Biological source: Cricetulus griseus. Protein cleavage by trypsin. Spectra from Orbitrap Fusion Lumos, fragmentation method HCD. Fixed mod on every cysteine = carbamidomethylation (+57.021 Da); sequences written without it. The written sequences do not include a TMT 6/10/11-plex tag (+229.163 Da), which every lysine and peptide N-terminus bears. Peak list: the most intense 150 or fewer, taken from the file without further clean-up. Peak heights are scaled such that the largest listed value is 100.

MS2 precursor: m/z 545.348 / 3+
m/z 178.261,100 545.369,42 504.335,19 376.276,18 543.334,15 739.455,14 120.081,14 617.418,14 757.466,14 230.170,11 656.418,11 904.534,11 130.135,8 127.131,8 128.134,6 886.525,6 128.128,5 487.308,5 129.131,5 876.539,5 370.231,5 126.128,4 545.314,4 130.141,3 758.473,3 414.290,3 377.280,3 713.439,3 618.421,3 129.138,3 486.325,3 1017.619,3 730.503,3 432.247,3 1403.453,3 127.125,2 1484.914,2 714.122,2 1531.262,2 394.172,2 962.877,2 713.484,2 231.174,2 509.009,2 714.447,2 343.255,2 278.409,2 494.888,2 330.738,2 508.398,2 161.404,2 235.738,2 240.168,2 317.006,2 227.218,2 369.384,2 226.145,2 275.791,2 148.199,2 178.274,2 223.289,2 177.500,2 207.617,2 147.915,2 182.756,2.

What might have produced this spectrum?
LAELTFLLQK 0.99

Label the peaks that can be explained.
504.34,y2
376.28,y1
543.33,b3
739.46,b5-H2O
120.08,Imm-F
617.42,y3
757.47,b5
230.17,cleaved tag
656.42,b4
904.53,b6
130.14,tag reporter
127.13,tag reporter
128.13,tag reporter
886.53,b6-H2O
128.13,tag reporter
487.31,y2-NH3
129.13,tag reporter
876.54,a6
126.13,tag reporter
130.14,tag reporter
758.47,b5 13C
414.29,b2
377.28,y1 13C
618.42,y3 13C
129.14,tag reporter
486.33,y2-H2O
1017.62,b7
730.50,y4
127.13,tag reporter
231.17,cleaved tag 13C
343.26,b1

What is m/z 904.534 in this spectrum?
The ion observed at m/z 904.534 is b6. It represents the first 6 residues (LAELTF), charge 1+.

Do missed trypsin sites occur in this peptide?
No missed sites.